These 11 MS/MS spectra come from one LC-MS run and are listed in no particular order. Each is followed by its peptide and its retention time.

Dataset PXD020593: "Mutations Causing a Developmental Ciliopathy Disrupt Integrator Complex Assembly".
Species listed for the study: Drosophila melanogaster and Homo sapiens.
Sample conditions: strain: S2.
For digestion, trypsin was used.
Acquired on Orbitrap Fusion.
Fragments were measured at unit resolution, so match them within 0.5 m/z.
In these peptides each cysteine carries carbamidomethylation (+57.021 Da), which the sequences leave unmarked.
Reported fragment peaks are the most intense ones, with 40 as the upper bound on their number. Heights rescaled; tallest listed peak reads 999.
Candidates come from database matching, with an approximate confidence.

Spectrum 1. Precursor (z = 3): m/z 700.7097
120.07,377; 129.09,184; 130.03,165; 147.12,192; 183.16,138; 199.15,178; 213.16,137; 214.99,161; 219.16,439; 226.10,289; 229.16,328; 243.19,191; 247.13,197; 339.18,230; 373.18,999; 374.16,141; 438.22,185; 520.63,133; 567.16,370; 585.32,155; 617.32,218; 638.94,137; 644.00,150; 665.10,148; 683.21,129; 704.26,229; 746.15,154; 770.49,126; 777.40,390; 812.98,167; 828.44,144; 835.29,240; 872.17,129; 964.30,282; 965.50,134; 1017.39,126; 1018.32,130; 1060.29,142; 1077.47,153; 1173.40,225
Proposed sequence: FVPQLVEPILEMSMIPEK (very strong, 99%)
Annotated peaks:
immonium F 120.07
y_1-H2O 129.09
y_1 147.12
a_2 219.16
b_2-H2O 229.16
b_2 247.13
y_3 373.18
y_3 iso1 374.16
b_5 585.32
y_5 617.32
y_6 704.26
y_7 835.29
y_8 964.30
y_8 iso1 965.50
y_9 1077.47
tR = 38.5 min

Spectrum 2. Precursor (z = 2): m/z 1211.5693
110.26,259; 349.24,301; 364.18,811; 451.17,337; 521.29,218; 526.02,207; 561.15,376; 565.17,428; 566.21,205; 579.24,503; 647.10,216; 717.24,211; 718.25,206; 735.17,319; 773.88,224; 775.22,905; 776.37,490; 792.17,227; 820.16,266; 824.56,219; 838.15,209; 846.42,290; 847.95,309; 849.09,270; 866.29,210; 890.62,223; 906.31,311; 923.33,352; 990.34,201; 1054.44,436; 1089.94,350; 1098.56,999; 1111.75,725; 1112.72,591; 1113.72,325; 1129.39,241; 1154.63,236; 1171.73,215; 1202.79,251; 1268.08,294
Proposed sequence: ILHSQSSLGMTTMEMPLTDSDK (very strong, 99%)
Annotated peaks:
y_3 349.24
b_3 364.18
b_4 451.17
b_5-H2O 561.15
y_5 565.17
y_5 iso1 566.21
b_5 579.24
y_7 775.22
y_7 iso1 776.37
b_15^2 824.56
b_8 866.29
y_8 906.31
b_9 923.33
b_10 1054.44
y_20^2 1098.56
prec-H2O^2 1202.79
tR = 24.4 min

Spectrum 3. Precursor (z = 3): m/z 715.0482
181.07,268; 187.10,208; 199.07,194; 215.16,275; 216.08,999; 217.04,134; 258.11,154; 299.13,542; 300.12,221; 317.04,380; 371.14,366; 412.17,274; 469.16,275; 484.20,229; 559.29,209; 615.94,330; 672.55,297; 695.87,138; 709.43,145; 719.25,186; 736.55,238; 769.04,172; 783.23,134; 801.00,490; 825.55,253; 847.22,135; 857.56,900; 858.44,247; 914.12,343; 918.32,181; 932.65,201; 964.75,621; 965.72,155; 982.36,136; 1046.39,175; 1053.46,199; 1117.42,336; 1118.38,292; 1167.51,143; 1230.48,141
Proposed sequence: SQTILEQIIAQAQHIFM(+15.99)R (very strong, 99%)
Annotated peaks:
b_2-NH3 199.07
b_2 216.08
b_3-H2O 299.13
b_3 317.04
b_4-H2O 412.17
y_3 469.16
y_9^2 559.29
y_10^2 615.94
y_11^2 672.55
y_5 719.25
y_12^2 736.55
b_7-NH3 783.23
y_13^2 801.00
y_6 847.22
y_14^2 857.56
y_15^2 914.12
y_7 918.32
y_16^2 964.75
y_8 1046.39
y_9 1117.42
y_9 iso1 1118.38
y_10 1230.48
tR = 39.7 min

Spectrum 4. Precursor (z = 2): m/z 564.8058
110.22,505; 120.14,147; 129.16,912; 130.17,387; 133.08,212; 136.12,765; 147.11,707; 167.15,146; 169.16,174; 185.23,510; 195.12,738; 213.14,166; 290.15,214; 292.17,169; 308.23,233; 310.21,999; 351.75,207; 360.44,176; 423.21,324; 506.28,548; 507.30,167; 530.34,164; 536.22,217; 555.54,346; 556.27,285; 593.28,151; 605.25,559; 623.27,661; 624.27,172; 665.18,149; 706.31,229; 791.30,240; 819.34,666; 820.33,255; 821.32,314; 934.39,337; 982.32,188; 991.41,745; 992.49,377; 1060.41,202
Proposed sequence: HGIDLSPVYK (very strong, 99%)
Annotated peaks:
y_1-H2O 129.16
immonium Y 136.12
y_1 147.11
a_2 167.15
b_2 195.12
b_3-H2O 290.15
y_2-H2O 292.17
b_3 308.23
y_2 310.21
b_4 423.21
y_4 506.28
y_4 iso1 507.30
b_5 536.22
prec-H2O^2 555.54
y_5 593.28
b_6-H2O 605.25
b_6 623.27
b_6 iso1 624.27
y_6 706.31
a_8 791.30
b_8 819.34
b_8 iso1 820.33
y_7 821.32
y_8 934.39
b_9 982.32
y_9 991.41
y_9 iso1 992.49
tR = 17.7 min

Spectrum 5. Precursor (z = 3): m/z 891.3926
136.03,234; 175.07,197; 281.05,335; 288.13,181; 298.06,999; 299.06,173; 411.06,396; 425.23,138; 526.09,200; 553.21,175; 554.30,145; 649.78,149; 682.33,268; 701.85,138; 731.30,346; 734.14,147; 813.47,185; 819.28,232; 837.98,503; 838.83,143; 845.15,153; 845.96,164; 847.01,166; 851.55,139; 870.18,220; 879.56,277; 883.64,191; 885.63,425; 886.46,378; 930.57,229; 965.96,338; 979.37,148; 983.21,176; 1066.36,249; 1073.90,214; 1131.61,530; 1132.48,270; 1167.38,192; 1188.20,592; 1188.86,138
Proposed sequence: CHLDSEAGILDYMTSCHEQHLR (very strong, 99%)
Annotated peaks:
immonium Y 136.03
y_1 175.07
y_2 288.13
b_2 298.06
b_3 411.06
y_3 425.23
b_4 526.09
y_4 553.21
y_10^2 649.78
y_5 682.33
y_11^2 731.30
y_6 819.28
y_21^3 837.98
y_13^2 845.15
b_8 870.18
prec-H2O^3 885.63
y_15^2 930.57
y_16^2 965.96
y_7 979.37
b_9 983.21
y_8 1066.36
y_18^2 1073.90
y_19^2 1131.61
y_9 1167.38
y_20^2 1188.20
tR = 21.9 min

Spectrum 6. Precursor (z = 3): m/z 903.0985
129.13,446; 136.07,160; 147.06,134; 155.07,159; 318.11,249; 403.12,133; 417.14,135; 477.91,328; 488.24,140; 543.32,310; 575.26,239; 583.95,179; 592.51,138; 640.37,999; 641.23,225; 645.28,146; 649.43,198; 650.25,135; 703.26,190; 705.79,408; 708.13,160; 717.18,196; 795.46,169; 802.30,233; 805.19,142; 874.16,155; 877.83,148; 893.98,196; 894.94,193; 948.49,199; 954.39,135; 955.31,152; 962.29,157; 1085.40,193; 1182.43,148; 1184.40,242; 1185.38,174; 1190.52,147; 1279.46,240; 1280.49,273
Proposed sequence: KWAPNENNMVIMPGYCVQGTVGNK (very strong, 99%)
Annotated peaks:
y_1-H2O 129.13
immonium Y 136.07
y_1 147.06
y_3 318.11
y_4 417.14
b_8^2 477.91
b_9^2 543.32
y_6 575.26
y_12^2 640.37
b_11^2 649.43
y_7 703.26
y_13^2 705.79
y_8 802.30
y_16^2 877.83
b_8 954.39
y_9 962.29
b_9 1085.40
y_11 1182.43
b_10 1184.40
b_10 iso1 1185.38
y_12 or b_11-H2O 1279.46
b_11-NH3 1280.49
tR = 24.3 min

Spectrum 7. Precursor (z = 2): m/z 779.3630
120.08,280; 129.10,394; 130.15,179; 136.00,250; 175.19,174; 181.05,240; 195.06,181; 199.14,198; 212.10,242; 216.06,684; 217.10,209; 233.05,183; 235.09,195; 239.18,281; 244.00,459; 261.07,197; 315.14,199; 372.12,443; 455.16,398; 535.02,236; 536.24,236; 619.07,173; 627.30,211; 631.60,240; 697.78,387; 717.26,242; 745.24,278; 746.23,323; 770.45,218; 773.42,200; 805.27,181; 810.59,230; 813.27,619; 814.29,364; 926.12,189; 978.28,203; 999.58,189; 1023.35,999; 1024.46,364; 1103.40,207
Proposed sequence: YPNCPLPTCPNPK (very strong, 99%)
Annotated peaks:
y_1-H2O 129.10
a_2 233.05
y_2 244.00
b_2 261.07
y_4 455.16
b_4 535.02
y_12^2 697.78
a_6 717.26
b_6 745.24
prec-H2O^2 770.45
y_7 813.27
y_7 iso1 814.29
y_9 1023.35
y_9 iso1 1024.46
b_9 1103.40
tR = 17.5 min

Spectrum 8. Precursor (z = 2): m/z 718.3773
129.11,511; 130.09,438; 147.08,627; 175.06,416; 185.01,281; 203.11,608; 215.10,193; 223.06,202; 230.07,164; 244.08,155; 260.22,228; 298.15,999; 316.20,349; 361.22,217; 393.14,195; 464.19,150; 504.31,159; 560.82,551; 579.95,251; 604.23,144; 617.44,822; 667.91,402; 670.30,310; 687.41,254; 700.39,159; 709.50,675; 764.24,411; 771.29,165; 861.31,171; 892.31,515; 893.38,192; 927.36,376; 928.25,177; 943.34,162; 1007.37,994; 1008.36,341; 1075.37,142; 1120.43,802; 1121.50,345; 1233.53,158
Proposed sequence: TTILDKCNETIK (very strong, 99%)
Annotated peaks:
y_1-H2O 129.11
y_1 147.08
a_2 175.06
b_2-H2O 185.01
b_2 203.11
y_2 260.22
b_3-H2O 298.15
b_3 316.20
y_3 361.22
y_8^2 504.31
y_9^2 560.82
y_5 604.23
y_10^2 617.44
y_11^2 667.91
prec-H2O^2 709.50
y_6 764.24
y_7 892.31
y_7 iso1 893.38
y_8 1007.37
y_8 iso1 1008.36
b_9 1075.37
y_9 1120.43
y_9 iso1 1121.50
y_10 1233.53
tR = 14.3 min

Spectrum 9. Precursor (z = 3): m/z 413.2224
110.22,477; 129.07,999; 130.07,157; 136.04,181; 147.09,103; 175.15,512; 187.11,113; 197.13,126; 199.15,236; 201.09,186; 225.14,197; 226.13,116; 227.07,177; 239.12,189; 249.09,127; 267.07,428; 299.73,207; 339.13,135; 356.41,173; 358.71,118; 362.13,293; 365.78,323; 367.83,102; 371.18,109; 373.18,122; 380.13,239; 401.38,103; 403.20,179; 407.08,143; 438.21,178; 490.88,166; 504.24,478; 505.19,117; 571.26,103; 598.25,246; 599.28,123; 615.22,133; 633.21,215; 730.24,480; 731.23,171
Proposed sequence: HELKPETLDR (very strong, 99%)
Annotated peaks:
immonium H 110.22
y_1 175.15
a_2 239.12
b_2-H2O 249.09
b_2 267.07
b_6-H2O^2 358.71
b_3-H2O 362.13
y_6^2 365.78
b_6^2 or y_9^3 367.83
b_3 380.13
y_3 403.20
y_4 504.24
y_4 iso1 505.19
y_5 633.21
y_6 730.24
y_6 iso1 731.23
tR = 10.6 min

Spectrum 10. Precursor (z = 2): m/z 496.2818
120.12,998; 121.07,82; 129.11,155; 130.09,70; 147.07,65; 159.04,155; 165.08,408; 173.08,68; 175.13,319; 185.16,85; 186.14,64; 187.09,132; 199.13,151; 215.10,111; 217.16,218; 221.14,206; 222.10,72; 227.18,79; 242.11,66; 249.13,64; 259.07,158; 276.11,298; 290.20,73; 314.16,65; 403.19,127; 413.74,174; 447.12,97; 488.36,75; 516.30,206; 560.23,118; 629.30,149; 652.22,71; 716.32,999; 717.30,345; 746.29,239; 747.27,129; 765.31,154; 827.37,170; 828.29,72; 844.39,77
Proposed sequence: FQSLLLDR (very strong, 99%)
Annotated peaks:
y_1 175.13
b_2-NH3 259.07
b_2 276.11
y_2 290.20
y_3 403.19
y_7-H2O^2 413.74
y_4 516.30
y_5 629.30
y_6 716.32
y_6 iso1 717.30
y_7-NH3 827.37
y_7-NH3 iso1 828.29
y_7 844.39
tR = 22.6 min

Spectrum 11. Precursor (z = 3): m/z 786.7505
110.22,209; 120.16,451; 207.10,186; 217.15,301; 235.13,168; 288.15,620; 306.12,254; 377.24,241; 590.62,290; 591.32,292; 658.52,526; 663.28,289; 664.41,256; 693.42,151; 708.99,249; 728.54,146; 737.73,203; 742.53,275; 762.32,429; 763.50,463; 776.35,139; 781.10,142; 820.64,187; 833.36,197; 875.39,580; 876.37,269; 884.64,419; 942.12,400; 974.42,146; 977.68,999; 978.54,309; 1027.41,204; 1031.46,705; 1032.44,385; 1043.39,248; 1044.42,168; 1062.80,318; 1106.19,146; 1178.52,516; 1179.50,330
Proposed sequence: FSAVADKNPLHFGVIVCSLGAR (very strong, 99%)
Annotated peaks:
immonium F 120.16
a_2 207.10
b_2 235.13
b_3-H2O 288.15
b_3 306.12
a_4 377.24
y_12^2 658.52
y_6 663.28
y_20^3 708.99
y_21^3 737.73
b_14^2 742.53
y_7 762.32
y_14^2 763.50
y_15^2 820.64
b_8 833.36
y_8 875.39
y_8 iso1 876.37
y_16^2 884.64
y_17^2 942.12
y_9 974.42
y_18^2 977.68
y_19^2 1027.41
y_10 1031.46
y_10 iso1 1032.44
b_10 1043.39
b_10 iso1 1044.42
y_20^2 1062.80
y_21^2 1106.19
y_11 1178.52
y_11 iso1 1179.50
tR = 26.7 min